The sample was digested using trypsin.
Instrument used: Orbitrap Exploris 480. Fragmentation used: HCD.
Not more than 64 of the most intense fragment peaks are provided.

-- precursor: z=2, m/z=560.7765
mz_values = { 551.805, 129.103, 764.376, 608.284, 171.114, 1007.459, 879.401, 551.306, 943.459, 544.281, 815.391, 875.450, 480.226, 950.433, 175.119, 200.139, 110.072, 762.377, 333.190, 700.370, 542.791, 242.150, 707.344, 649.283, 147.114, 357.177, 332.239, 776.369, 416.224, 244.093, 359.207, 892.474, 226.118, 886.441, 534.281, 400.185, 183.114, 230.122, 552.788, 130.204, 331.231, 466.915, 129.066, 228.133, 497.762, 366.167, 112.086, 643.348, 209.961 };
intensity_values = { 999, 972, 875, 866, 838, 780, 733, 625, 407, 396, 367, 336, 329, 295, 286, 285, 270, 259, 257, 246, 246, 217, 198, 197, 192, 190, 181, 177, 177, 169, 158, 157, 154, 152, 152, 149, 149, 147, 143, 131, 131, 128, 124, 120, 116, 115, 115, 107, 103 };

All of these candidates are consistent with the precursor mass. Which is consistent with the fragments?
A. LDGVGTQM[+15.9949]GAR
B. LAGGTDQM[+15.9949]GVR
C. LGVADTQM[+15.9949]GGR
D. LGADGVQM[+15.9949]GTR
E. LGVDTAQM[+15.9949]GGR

LGADGVQM[+15.9949]GTR, labeled D. Matched b and y fragment ions: 2 for A, 4 for B, 4 for C, 12 for D and 4 for E.

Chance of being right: 0.99
Annotation: 112.086 -> immonium R-NH3; 171.114 -> b(2); 175.119 -> y(1); 242.150 -> b(3); 244.093 -> GAD internal; 333.190 -> y(3); 357.177 -> b(4); 400.185 -> DGVQ internal; 416.224 -> y(4)-CH4SO; 480.226 -> y(4); 544.281 -> y(5)-CH4SO; 608.284 -> y(5); 700.370 -> y(7)-CH4SO; 707.344 -> y(6); 764.376 -> y(7); 879.401 -> y(8); 886.441 -> y(9)-CH4SO; 943.459 -> y(10)-CH4SO; 950.433 -> y(9); 1007.459 -> y(10)